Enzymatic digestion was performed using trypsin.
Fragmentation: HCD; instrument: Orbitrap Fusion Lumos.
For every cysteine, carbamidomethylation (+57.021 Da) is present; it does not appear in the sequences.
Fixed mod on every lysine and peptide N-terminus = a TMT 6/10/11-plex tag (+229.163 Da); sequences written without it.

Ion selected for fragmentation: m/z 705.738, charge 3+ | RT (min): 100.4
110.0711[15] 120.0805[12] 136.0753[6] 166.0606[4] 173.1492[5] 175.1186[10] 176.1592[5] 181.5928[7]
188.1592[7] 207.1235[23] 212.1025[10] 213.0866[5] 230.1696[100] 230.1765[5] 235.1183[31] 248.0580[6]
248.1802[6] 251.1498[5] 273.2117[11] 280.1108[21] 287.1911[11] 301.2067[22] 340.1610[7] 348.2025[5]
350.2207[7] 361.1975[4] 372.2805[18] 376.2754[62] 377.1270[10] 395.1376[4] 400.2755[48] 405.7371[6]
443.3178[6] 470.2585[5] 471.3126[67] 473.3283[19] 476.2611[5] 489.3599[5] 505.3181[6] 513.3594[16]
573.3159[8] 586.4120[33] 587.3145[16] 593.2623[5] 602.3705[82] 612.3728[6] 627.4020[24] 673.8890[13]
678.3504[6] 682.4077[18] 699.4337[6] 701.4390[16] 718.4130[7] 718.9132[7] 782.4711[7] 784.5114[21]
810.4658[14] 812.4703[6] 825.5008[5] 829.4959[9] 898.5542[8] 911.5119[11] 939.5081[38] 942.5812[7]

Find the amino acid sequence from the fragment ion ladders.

Charge 3+ and m/z 705.738 put the neutral mass of the precursor at 2114.192 Da.

y-ion ladder, read starting at the C-terminus, from H2O plus a proton (19.018):
y1 376.2754: +357.2576 = K(+229.16)
y2 505.3181: +129.0427 = E
y3 602.3705: +97.0524 = P
y4 701.4390: +99.0685 = V
y5 829.4959: +128.0569 = Q
y6 942.5812: +113.0853 = L/I
Going from the last y ion to the whole peptide (MH+): 1172.62 = an unassigned stretch

With a proton (1.007) as the starting point, the b ladder from the N-terminus reads:
b1 287.1911: +286.1838 = G with the terminal +229.16
b2 400.2755: +113.0844 = L/I
b3 471.3126: +71.0371 = A
b5 682.4077: +211.0951 = a gap that fits N + P (order open)
b6 810.4658: +128.0581 = Q
b7 939.5081: +129.0423 = E

The complement of y 942.5812 lies 234.12 from b 939.5081: a gap that fits A + Y, or F + S, or H + P (order open)

These steps get as far as GLA[211.0951 Da]QE[234.12 Da]LQVPEK, leaving the gaps open. Read L as L or I.

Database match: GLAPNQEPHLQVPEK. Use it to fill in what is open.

Gap 211.0951 -> PN (211.096)
Gap 234.12 -> PH (234.112)
Its calculated mass is 2114.189 Da, and the precursor gives 2114.192.

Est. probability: 99%
Annotation:
imm H 110.0711
internal-PH-CO 207.1235
internal-PN 212.1025
intact tag 230.1696
internal-PH 235.1183
internal-HL 251.1498
b1 287.1911
internal-PNQ 340.1610
internal-PHL 348.2025
a2 372.2805
y1 376.2754
b2 400.2755
a3 443.3178
b3 471.3126
internal-PHLQ 476.2611
y2 505.3181
b9^2 587.3145
y3 602.3705
b5 682.4077
y4 701.4390
a6 782.4711
b6 810.4658
y5-NH3 812.4703
y5 829.4959
a7 911.5119
b7 939.5081
y6 942.5812
Another precursor seems to contribute: AVLNPTPIK (2+), giving y2 489.3599, b3 513.3594, y3 586.4120, b4 627.4020, y5 784.5114, b6 825.5008, y6 898.5542